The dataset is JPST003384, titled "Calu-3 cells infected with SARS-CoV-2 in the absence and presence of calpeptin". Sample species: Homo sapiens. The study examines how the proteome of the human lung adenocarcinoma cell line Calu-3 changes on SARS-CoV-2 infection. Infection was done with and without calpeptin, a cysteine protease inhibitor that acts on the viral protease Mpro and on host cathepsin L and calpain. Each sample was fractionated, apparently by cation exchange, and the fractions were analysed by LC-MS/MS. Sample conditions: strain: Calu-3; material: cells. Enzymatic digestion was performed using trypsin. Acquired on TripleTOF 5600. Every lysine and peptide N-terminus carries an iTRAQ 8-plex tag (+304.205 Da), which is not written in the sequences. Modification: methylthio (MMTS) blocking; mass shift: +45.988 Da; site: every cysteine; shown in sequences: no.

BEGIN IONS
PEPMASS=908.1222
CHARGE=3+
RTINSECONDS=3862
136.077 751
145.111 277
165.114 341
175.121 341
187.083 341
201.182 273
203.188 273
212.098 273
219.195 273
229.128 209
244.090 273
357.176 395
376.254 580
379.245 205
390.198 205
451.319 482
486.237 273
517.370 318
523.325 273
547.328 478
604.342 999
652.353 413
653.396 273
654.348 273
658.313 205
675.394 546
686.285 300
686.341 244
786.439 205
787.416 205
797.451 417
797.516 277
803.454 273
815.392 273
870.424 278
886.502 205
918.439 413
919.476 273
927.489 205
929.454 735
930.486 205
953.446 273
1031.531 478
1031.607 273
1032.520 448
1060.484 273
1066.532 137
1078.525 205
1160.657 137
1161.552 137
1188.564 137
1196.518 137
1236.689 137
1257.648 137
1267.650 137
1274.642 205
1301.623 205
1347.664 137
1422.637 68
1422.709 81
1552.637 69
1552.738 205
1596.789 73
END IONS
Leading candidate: AFEYNMQIFNELDQAGSTLAR 99%
Mods: only the fixed ones
Error: +2.7 ppm
Source protein: Heme oxygenase 2 (HMOX2, P30519)
Position in protein: 226-246
Order not shown by the fragments: Y4-N5, M6-Q7, I8-F9, N10-E11, L12-A15, S17-A20
Annotated peaks: imm. Y = 136.077; y1 = 175.121; y2-NH3 = 229.128; int(NEL) = 357.176; b1 = 376.254; b2 = 523.325; y5 = 547.328; y6 = 604.342; b3 = 652.353; b5 = 929.454; y10 = 1031.531; b7 = 1188.564; y12 = 1274.642